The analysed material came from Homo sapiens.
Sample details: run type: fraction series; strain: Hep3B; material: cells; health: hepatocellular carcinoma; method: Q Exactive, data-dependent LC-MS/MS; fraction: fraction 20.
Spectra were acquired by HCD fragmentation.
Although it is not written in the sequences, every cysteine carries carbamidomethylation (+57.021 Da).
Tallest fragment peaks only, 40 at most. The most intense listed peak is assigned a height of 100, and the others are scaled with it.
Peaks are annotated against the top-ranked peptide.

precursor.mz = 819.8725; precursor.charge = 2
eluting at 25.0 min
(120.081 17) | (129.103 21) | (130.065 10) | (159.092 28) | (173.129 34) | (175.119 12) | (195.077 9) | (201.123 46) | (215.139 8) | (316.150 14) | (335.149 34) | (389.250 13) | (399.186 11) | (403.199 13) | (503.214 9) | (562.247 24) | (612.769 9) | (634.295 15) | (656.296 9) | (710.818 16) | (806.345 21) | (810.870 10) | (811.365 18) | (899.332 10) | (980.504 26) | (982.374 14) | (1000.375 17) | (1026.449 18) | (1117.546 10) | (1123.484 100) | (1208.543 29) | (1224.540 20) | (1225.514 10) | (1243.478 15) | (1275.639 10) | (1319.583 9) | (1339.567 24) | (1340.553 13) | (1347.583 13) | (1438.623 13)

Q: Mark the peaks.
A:
175.119	y(1)
335.149	y(2)
634.295	y(5)
806.345	y(7)
1026.449	y(9)
1123.484	y(10)
562.247	y(10)^2
1224.540	y(11)
612.769	y(11)^2
1339.567	y(12)
1438.623	y(13)
201.123	b(2)
710.818	y(13)-H2O^2
173.129	a(2)
810.870	precursor-H2O^2
811.365	precursor-NH3^2
316.150	VDT internal

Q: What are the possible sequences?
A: TVVDTPGYGDAIN[Deamidated]CR
P(correct): 0.99

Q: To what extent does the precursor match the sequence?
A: The calculated m/z is 819.8750, so the error is -3.1 ppm.

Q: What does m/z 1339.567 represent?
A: For m/z 1339.567, the assignment is y(12): the last 12 residues (DTPGYGDAINCR), charge 1+.

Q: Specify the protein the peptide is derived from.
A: Septin-2 (SEPTIN2, Q15019), residues 98 to 112.

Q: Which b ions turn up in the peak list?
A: b2.